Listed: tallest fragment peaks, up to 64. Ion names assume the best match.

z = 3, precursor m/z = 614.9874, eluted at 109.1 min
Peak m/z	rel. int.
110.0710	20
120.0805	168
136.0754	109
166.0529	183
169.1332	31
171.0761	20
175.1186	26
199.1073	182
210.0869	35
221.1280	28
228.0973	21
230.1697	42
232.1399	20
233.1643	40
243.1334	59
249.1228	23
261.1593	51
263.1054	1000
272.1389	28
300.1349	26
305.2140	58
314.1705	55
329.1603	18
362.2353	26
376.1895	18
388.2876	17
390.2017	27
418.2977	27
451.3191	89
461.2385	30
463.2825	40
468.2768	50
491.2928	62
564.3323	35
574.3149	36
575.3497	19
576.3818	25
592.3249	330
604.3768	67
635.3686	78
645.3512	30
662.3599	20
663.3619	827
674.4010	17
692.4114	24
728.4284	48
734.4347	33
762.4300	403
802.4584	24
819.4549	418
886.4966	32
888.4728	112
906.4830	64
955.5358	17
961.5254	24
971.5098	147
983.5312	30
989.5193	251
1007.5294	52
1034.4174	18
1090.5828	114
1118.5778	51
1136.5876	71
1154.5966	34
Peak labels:
y1 166.0529
y2 263.1054
y3 376.1895
b1 362.2353
b2 463.2825
b3 592.3249
b4 663.3619
b5 762.4300
b6 819.4549
b7 906.4830
b8 1007.5294
b9 1154.5966
y2-CH4SO 199.1073
b3-H2O 574.3149
b4-H2O 645.3512
b7-H2O 888.4728
b8-H2O 989.5193
b9-H2O 1136.5876
a3 564.3323
a4 635.3686
a5 734.4347
int TF-CO 221.1280
int FL-CO 233.1643
int LE 243.1334
int TF 249.1228
int FL 261.1593
int LEA 314.1705
int FLE 390.2017
int FLEA 461.2385
imm(F) 120.0805
intact tag 305.2140
Candidate: (tmtpro)-GTEAVGSTFLEAIPM(ox), high; or (tmtpro)-GTEAVGSTFLEAIP(ox)M, very low
PTMs: a TMTpro tag on the N-terminus and oxidation on M15 | Elemental formula: C75[13C]7H132N16[15N]2O27S | Calculated mass: 1841.9406 Da | Matched intensity: 78% | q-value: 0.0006 | Protein: Alpha-1-antiproteinase (SERPINA1, P34955) | Position in protein: 366-380 | Protein's organism: Bos taurus | Observed mass: 1841.940 Da | Stretches of unproven order: L10-A12

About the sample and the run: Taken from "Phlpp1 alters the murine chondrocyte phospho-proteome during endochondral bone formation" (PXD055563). The material is from Mus musculus. Sample conditions: material: chondrocytes; extract: total protein (unenriched); fraction: 11. Digest: trypsin. Mass spectrometer used: Orbitrap Fusion Lumos.